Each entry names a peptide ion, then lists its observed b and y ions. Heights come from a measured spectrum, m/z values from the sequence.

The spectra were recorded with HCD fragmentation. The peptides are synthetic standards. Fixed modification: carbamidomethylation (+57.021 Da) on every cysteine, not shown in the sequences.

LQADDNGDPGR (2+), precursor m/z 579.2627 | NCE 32
175.119 399 [y1]
232.140 140 [y2]
242.150 3857 [b2]
313.187 618 [b3]
329.193 9999 [y3]
428.214 146 [b4]
444.220 186 [y4]
458.691 34 [y9²⁺]
501.242 593 [y5]
522.721 218 [y10²⁺]
543.241 92 [b5]
615.284 1056 [y6]
657.284 17 [b6]
714.305 46 [b7]
730.311 1053 [y7]
829.332 136 [b8]
845.338 1542 [y8]
916.375 6030 [y9]
983.406 22 [b10]
1044.434 173 [y10]

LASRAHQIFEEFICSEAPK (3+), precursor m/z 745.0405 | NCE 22
147.113 1857 [y1]
244.166 3315 [y2]
382.712 5493 [b7²⁺]
439.254 5561 [b8²⁺]
512.788 3940 [b9²⁺]
577.309 6718 [b10²⁺]
636.358 2646 [b6]
641.831 9999 [b11²⁺]
691.308 4558 [y6]
715.365 5756 [b12²⁺]
771.907 3772 [b13²⁺]
804.392 4133 [y7]
851.922 1758 [b14²⁺]
951.460 6098 [y8]
959.959 3169 [b16²⁺]
981.481 2793 [y16²⁺]
995.478 4938 [b17²⁺]
1060.515 1759 [y18²⁺]
1080.503 4128 [y9]
1209.546 3066 [y10]
1356.614 4370 [y11]

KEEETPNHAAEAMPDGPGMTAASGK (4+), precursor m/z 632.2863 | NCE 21
147.113 49 [y1]
204.134 261 [y2]
291.166 361 [y3]
333.168 306 [y7²⁺]
362.203 430 [y4]
410.205 4387 [y9²⁺]
433.241 1031 [y5]
436.534 103 [b12³⁺]
438.716 2237 [y10²⁺]
518.738 286 [b9²⁺]
534.288 2815 [y6]
544.756 5590 [y12²⁺]
550.907 165 [b15³⁺]
554.257 211 [b10²⁺]
569.914 434 [b16³⁺]
610.276 175 [y13²⁺]
618.778 651 [b11²⁺]
621.272 412 [b18³⁺]
645.794 73 [y14²⁺]
654.297 6303 [b12²⁺]
665.329 929 [y7]
698.635 211 [b20³⁺]
710.316 273 [y15²⁺]
719.817 9999 [b13²⁺]
722.350 1462 [y8]
819.403 1390 [y9]
825.857 1867 [b15²⁺]
854.368 3664 [b16²⁺]
876.424 618 [y10]
931.405 886 [b18²⁺]
991.451 473 [y11]
996.925 104 [b19²⁺]
1088.504 518 [y12]

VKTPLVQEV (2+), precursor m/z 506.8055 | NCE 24
118.086 4975 [y1]
228.171 9462 [b2]
247.129 4731 [y2]
319.715 290 [b6²⁺]
329.218 4243 [b3]
375.187 7695 [y3]
383.745 3237 [b7²⁺]
448.266 8080 [b8²⁺]
474.256 2140 [y4]
539.355 2920 [b5]
587.340 582 [y5]
638.424 7563 [b6]
684.393 5966 [y6]
766.482 7817 [b7]
785.440 9999 [y7]
895.525 6396 [b8]
913.535 2619 [y8]

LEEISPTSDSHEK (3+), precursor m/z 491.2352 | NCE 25
147.113 372 [y1]
243.134 9999 [b2]
250.627 215 [y4²⁺]
276.155 537 [y2]
308.140 147 [y5²⁺]
351.656 842 [y6²⁺]
372.177 2673 [b3]
402.180 206 [y7²⁺]
413.214 189 [y3]
450.707 8793 [y8²⁺]
485.261 124 [b4]
494.223 9193 [y9²⁺]
500.246 1070 [y4]
550.765 1867 [y10²⁺]
572.293 908 [b5]
615.273 8090 [y5]
615.286 8090 [y11²⁺]
669.345 187 [b6]
679.807 4399 [y12²⁺]
702.305 3911 [y6]
770.393 77 [b7]
803.353 1412 [y7]
900.406 5556 [y8]
987.438 4123 [y9]
1100.522 462 [y10]

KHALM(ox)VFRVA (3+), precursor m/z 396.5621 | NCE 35
189.123 319 [y2]
225.645 96 [b4²⁺]
246.650 189 [y4²⁺]
266.161 922 [b2]
299.163 199 [b5²⁺]
337.198 1204 [b3]
345.224 2062 [y3]
450.282 968 [b4]
492.293 9999 [y4]
500.281 86 [b8²⁺]
530.292 188 [y9²⁺]
591.361 6943 [y5]
597.318 563 [b5]
696.386 89 [b6]
738.397 461 [y6]
851.481 83 [y7]

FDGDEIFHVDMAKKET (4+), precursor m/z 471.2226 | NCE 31
120.066 5331 [y1]
263.103 1782 [b2]
354.191 2968 [y6²⁺]
377.203 2090 [y3]
411.705 737 [y7²⁺]
435.151 815 [b4]
461.239 1753 [y8²⁺]
505.298 1495 [y4]
521.589 1467 [y13³⁺]
529.769 6284 [y9²⁺]
540.596 1365 [y14³⁺]
576.335 2014 [y5]
578.938 2107 [y15³⁺]
603.303 9999 [y10²⁺]
659.845 5000 [y11²⁺]
707.376 1631 [y6]
724.366 4665 [y12²⁺]
781.880 2759 [y13²⁺]
810.390 2607 [y14²⁺]
822.403 2342 [y7]
921.471 2015 [y8]

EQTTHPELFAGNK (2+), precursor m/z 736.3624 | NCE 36
147.113 4665 [y1]
258.108 3152 [b2]
261.156 3366 [y2]
318.177 3928 [y3]
389.214 3950 [y4]
506.764 1543 [y9²⁺]
536.283 1294 [y5]
597.263 2578 [b5]
649.367 2352 [y6]
823.358 2112 [b7]
875.462 9999 [y8]
936.442 2347 [b8]
1012.521 1656 [y9]
1083.510 1066 [b9]
1214.616 1703 [y11]

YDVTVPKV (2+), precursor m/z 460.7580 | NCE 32
118.086 291 [y1]
246.181 1026 [y2]
279.098 3518 [b2]
321.713 79 [y6²⁺]
343.234 9999 [y3]
378.166 223 [b3]
379.226 153 [y7²⁺]
442.302 924 [y4]
479.214 238 [b4]
543.350 1094 [y5]
642.419 982 [y6]
757.445 1158 [y7]

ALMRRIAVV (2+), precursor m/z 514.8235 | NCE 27
118.086 5683 [y1]
185.128 3755 [b2]
217.155 4968 [y2]
288.192 7031 [y3]
314.689 2959 [b5²⁺]
456.284 9999 [b8²⁺]

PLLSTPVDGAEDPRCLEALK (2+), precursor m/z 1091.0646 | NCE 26
211.144 593 [b2]
324.228 716 [b3]
331.234 514 [y3]
411.260 222 [b4]
512.308 887 [b5]
679.840 136 [y12²⁺]
708.429 194 [b7]
823.456 2424 [b8]
835.414 920 [y15²⁺]
885.938 431 [y16²⁺]
929.454 904 [y17²⁺]
961.470 551 [b18²⁺]
985.996 861 [y18²⁺]
986.545 9999 [y8]
1018.012 1012 [b19²⁺]
1042.538 157 [y19²⁺]
1080.557 153 [b11]
1101.572 397 [y9]
1195.584 5000 [b12]
1358.673 2044 [y12]
1473.700 223 [y13]
1669.821 663 [y15]

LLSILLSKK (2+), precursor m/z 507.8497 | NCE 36
147.113 833 [y1]
227.175 3296 [b2]
275.208 1149 [y2]
314.207 4152 [b3]
351.250 87 [y6²⁺]
362.240 2563 [y3]
394.766 348 [y7²⁺]
427.292 1235 [b4]
451.308 266 [y8²⁺]
475.324 2142 [y4]
588.408 3366 [y5]
701.492 1278 [y6]
788.524 9999 [y7]
901.608 1861 [y8]

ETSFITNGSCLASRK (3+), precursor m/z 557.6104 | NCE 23
147.113 137 [y1]
231.098 1506 [b2]
318.130 41 [b3]
390.246 55 [y3]
411.219 28 [y7²⁺]
439.729 268 [y8²⁺]
461.283 55 [y4]
465.198 51 [b4]
496.751 1045 [y9²⁺]
547.275 9999 [y10²⁺]
574.367 40 [y5]
578.282 59 [b5]
603.817 6357 [y11²⁺]
677.351 1316 [y12²⁺]
720.867 2668 [y13²⁺]
762.859 33 [b14²⁺]
771.391 242 [y14²⁺]
793.373 31 [b7]
878.451 44 [y8]
992.494 38 [y9]